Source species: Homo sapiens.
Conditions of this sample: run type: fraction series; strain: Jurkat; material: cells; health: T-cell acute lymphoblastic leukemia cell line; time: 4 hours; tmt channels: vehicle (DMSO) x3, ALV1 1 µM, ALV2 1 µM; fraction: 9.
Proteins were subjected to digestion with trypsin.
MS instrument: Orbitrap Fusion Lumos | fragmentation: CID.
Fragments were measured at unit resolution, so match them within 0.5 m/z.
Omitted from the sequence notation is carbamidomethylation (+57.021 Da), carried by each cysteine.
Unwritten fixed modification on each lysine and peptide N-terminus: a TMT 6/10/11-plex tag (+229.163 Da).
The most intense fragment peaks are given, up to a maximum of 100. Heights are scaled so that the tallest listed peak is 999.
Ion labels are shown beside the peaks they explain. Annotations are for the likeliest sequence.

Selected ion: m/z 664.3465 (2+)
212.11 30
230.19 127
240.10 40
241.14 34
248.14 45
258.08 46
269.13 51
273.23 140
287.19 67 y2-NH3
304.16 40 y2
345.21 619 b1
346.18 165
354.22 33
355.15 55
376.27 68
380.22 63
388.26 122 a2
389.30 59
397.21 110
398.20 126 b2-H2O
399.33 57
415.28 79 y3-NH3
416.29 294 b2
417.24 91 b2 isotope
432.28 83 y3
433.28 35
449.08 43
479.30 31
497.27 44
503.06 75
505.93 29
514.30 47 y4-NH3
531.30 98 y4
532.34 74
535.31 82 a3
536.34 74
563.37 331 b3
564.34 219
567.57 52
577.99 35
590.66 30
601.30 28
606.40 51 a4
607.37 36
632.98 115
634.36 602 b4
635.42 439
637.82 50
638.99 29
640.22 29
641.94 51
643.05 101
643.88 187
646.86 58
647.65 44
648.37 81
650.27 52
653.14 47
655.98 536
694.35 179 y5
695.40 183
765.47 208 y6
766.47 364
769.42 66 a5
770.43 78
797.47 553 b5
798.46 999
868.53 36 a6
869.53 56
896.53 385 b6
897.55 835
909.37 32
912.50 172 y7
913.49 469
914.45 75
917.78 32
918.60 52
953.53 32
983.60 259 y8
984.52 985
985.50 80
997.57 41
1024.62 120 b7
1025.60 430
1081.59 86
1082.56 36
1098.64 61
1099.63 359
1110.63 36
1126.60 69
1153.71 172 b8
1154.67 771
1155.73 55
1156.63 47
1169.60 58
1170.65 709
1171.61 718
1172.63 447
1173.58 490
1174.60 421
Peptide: DAFAYVQER
Reliability: almost certain
Modifications: only the fixed ones; Elemental formula: C57[13C]4H91N14[15N]O18; Precursor mass error: +1.0 ppm; Matched intensity: 28%; From protein: Serine/threonine/tyrosine-interacting protein (STYX, Q8WUJ0); Location: 145-153; Species: Homo sapiens; Observed mass: 1326.678 Da; Order not shown by the fragments: none